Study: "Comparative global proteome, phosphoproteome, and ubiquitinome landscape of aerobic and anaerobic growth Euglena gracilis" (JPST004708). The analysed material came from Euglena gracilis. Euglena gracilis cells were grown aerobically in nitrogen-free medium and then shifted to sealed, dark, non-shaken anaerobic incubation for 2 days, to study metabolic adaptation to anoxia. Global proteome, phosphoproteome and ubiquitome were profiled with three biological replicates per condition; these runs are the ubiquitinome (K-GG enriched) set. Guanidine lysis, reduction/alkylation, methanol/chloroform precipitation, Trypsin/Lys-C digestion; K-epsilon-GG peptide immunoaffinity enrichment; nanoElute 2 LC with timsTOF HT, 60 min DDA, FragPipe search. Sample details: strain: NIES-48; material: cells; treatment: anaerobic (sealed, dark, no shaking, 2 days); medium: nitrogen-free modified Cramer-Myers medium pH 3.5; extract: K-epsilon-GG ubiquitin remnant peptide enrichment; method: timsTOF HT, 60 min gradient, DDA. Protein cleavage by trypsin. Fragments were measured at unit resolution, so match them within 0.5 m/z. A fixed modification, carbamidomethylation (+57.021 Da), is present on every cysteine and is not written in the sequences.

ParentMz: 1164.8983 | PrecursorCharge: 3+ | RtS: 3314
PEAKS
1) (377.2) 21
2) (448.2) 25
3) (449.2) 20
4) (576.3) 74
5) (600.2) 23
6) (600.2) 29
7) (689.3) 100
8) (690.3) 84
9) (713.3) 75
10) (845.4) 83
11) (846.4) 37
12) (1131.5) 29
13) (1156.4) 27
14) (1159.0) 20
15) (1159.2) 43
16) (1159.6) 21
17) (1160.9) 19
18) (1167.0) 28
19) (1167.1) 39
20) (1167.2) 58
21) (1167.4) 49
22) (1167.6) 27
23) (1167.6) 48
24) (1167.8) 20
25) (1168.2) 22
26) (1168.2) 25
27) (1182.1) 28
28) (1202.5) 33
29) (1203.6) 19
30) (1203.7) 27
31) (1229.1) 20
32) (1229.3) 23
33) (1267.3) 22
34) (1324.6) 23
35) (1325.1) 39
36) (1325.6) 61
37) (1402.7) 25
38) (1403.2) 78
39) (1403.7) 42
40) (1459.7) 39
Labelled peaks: [(1131.5, "y9"), (1202.5, "y10"), (1325.1, "y23++"), (1402.7, "y25++"), (377.2, "b4"), (448.2, "b5"), (576.3, "b6"), (689.3, "b7"), (845.4, "b9"), (1182.1, "b23++"), (1267.3, "y22-H2O++"), (1159.2, "precursor-H2O+++"), (846.4, "b9 M+1"), (1203.6, "y10 M+1")]
Hits:
- ASFAAQIGVPIIMHDYLTGGFTANTSLAM[Oxidation]YCR - 90%
Modified residues: oxidation on M29 | Chemical formula: C155H238N40O46S3 | Error: +1.6 ppm | Backbone bonds with an ion: 7 of 31 | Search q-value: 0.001 | Protein match: Ribulose bisphosphate carboxylase large chain (rbcL, P00878) | Residues: 254-285 | Neutral mass: 3491.673 Da | Stretches of unproven order: A1-A4, G8-V9, P10-T22, N24-R32